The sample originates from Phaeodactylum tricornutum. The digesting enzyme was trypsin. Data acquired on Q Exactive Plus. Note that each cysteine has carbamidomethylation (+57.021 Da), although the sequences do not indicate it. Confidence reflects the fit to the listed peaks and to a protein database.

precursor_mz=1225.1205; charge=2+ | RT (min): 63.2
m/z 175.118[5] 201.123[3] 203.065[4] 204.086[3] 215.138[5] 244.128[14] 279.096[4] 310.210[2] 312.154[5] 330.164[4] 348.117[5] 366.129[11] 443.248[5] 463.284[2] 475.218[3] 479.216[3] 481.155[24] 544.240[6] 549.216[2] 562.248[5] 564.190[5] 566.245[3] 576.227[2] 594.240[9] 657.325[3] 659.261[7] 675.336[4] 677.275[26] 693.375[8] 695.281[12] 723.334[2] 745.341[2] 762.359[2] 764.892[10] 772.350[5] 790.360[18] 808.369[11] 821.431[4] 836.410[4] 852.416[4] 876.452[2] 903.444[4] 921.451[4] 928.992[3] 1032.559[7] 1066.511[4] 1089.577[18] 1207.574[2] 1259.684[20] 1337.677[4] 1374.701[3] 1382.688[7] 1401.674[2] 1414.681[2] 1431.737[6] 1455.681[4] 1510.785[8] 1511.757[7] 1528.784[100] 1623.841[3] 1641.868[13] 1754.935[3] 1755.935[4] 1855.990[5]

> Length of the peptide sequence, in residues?
Its length is 23 residues.

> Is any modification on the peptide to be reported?
No, none.

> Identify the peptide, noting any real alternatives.
DSYDITLLPGDGIGPEITESTKK
Reliability: 99%
Competing matches: none in contention

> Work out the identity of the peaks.
b2+ (203.07), internal-IT (215.14), internal-YD (279.10), internal-DIT-H2O (312.15), internal-DIT (330.16), b3-H2O+ (348.12), b3+ (366.13), internal-DITL (443.25), y4+ (463.28), b4+ (481.16), a5+ (566.25), b5-H2O+ (576.23), b5+ (594.24), b6-H2O+ (677.28), y6+ (693.38), b6+ (695.28), y15++ (764.89), b7-H2O+ (790.36), b7+ (808.37), y16++ (821.43), b8-H2O+ (903.44), b8+ (921.45), y9+ (1032.56), y10+ (1089.58), y12+ (1259.68), y13+ (1374.70), y14-NH3+ (1414.68), y14+ (1431.74), y15-H2O+ (1510.79), y15-NH3+ (1511.76), y15+ (1528.78), y16-H2O+ (1623.84), y16+ (1641.87), y17+ (1754.94), y17+ isotope (1755.94), y18+ (1855.99)

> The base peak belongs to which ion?
The signal at m/z 1528.784 is annotated y15+: the last 15 residues (PGDGIGPEITESTKK), charge 1+.

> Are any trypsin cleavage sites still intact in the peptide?
1 missed: after K22.

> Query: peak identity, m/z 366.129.
What appears at m/z 366.129 is b3+, namely the first 3 residues (DSY), charge 1+.

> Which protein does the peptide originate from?
Isopropylmalate dehydrogenase-like domain-containing protein (PTTT1_LOCUS8286, A0A8J9S3R3), residues 45 to 67.